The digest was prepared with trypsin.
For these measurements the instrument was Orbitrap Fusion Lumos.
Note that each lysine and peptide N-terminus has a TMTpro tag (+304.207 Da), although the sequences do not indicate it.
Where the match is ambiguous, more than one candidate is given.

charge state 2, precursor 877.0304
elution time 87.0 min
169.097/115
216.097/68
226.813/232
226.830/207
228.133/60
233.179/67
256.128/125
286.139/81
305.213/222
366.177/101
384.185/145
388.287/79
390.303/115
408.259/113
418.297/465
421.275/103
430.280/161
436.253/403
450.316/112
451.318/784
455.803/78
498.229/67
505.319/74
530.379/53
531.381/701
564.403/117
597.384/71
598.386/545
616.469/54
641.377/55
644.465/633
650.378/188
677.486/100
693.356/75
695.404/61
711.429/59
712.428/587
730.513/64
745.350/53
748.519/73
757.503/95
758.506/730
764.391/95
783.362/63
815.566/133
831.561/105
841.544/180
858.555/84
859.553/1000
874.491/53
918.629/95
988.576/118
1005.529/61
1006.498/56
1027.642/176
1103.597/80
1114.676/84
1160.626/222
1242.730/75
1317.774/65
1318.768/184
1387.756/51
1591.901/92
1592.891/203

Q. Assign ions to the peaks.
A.
- y1, 451.318
- y2, 564.403
- y3, 677.486
- y4, 748.519
- b1, 436.253
- b4, 693.356
- b5, 764.391
- b7, 1005.529
- y4-H2O, 730.513
- y5-NH3, 859.553
- y5-NH3++, 430.280
- a1, 408.259
- intact tag, 305.213

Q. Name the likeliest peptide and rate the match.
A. MGAEAIQALLK [confident, 99%]
Likely co-fragmented peptide: ILINTPASQGGIGDLYNFK/3 at m/z 877.17, with b2 531.381, y2 598.386, b3 644.465, y3 712.428, b4 758.506, y5 988.576, b7 1027.642, y6 1103.597, b8 1114.676, y7 1160.626, b9 1242.730, y10 1387.756